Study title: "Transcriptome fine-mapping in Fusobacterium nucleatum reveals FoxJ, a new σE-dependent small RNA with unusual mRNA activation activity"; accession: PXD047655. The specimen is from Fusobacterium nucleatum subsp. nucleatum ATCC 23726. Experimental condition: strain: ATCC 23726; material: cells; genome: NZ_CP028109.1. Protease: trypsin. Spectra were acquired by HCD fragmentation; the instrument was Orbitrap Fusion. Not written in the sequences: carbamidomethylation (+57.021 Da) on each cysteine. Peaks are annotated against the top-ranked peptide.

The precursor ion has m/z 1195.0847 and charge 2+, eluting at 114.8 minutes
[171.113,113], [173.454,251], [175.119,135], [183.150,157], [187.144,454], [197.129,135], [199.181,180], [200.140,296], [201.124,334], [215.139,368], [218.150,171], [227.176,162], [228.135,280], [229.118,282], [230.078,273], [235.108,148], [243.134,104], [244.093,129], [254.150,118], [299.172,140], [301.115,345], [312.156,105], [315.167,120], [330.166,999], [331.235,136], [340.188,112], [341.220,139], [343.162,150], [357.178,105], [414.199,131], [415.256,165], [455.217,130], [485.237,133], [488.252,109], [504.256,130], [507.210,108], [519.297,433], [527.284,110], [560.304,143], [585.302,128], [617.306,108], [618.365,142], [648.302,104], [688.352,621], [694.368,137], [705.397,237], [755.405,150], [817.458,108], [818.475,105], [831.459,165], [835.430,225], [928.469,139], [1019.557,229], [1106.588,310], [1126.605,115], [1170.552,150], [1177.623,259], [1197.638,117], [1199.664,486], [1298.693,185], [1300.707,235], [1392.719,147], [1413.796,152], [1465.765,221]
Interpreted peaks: 187.144 = a2; 197.129 = b2-H2O; 200.140 = y2-H2O; 201.124 = y2-NH3; 215.139 = b2; 218.150 = y2; 312.156 = b3-H2O; 315.167 = int(GGSL); 330.166 = b3; 331.235 = y3; 507.210 = int(DIYD); 519.297 = y5; 618.365 = y6; 688.352 = y15-NH3 2+; 705.397 = y7; 818.475 = y8; 1019.557 = y11; 1106.588 = y12; 1177.623 = y13; 1392.719 = y15
Best hit: TIDIYDFENTASGGSLSVGMLAK
Conf.: almost certain, 99%
Modified residues: none | Molecular formula: C104H165N25O37S | Precursor error: +1.2 ppm | Bond coverage: 12 of 22 | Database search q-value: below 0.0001 | Protein's organism: Fusobacterium nucleatum | Precursor neutral mass: 2388.155 Da